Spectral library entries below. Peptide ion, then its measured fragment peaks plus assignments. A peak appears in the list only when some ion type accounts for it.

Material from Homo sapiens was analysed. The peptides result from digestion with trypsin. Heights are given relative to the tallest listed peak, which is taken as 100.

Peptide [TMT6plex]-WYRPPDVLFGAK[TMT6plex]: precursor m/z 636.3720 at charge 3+
120.081 32 F immonium
136.076 6 Y immonium
230.170 100 cleaved tag
310.141 27 internal-PPD
376.276 36 y1
416.250 23 b1
447.315 8 y2
504.335 66 y3
522.776 25 b6++
579.309 7 b2
651.408 52 y4
718.389 68 b3-NH3
764.483 9 y5
863.561 31 y6
1027.521 27 b6-NH3
1044.550 25 b6
Confidence: secure

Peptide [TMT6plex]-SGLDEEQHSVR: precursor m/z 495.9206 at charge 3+
101.071 8 Q immonium
102.055 47 E immonium
110.072 76 H immonium
158.093 8 y1-NH3
175.119 56 y1
225.098 5 internal-HS
230.170 82 cleaved tag
274.187 16 y2
317.202 7 b1
361.219 45 y3
374.223 45 b2
459.314 13 a3
487.307 36 b3
498.277 45 y4
602.335 100 b4
609.312 9 y5-NH3
626.334 16 y5
703.381 16 a5
731.375 49 b5
860.420 8 b6
884.414 5 y7
Confidence: secure